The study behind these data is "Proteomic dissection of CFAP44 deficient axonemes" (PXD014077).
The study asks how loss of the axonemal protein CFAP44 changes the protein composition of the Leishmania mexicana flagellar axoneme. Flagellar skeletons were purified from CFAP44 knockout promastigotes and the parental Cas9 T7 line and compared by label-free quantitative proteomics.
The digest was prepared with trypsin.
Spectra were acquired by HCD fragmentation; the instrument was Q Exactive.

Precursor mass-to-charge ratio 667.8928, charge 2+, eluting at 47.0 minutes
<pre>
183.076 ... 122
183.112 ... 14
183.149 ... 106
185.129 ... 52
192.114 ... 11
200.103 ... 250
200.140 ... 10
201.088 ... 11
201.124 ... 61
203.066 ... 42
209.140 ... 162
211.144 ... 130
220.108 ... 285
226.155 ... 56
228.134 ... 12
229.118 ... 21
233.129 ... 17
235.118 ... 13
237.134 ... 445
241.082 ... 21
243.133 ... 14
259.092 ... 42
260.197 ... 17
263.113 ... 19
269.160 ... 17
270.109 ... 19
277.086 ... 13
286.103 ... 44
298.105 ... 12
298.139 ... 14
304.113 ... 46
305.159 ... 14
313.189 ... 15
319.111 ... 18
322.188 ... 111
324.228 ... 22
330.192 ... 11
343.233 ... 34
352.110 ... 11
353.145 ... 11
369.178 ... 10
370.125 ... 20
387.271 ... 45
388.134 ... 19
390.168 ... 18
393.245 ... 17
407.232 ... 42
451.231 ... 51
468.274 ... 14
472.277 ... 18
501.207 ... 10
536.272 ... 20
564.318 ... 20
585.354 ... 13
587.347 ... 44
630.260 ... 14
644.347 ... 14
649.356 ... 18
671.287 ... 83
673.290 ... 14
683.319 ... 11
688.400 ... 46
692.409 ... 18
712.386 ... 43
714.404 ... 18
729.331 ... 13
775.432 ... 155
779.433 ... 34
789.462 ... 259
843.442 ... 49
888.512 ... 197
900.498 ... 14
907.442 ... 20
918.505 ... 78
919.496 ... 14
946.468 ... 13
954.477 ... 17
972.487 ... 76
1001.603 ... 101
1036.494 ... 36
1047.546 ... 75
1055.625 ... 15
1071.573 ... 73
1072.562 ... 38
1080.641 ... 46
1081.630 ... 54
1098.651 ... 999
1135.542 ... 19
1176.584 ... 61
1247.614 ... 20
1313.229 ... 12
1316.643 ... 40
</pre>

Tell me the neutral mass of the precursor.
By the relation M = (m/z − 1.00728) × 2, M is 1333.771 Da.

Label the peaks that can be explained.
y3	387.271
y5	587.347
y6	688.400
y7	775.432
y8	888.512
y9	1001.603
y10	1098.651
b2	237.134
y10-H2O	1080.641
y10-NH3	1081.630
a2	209.140
internal AE-H2O	183.076
internal LS-H2O	183.112
internal PL-CO	183.149
internal AE	201.088
internal LS	201.124
internal PL	211.144
internal EV	229.118
internal HP	235.118
internal PLL	324.228

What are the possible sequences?
VHPLLSTAEVLR - 99%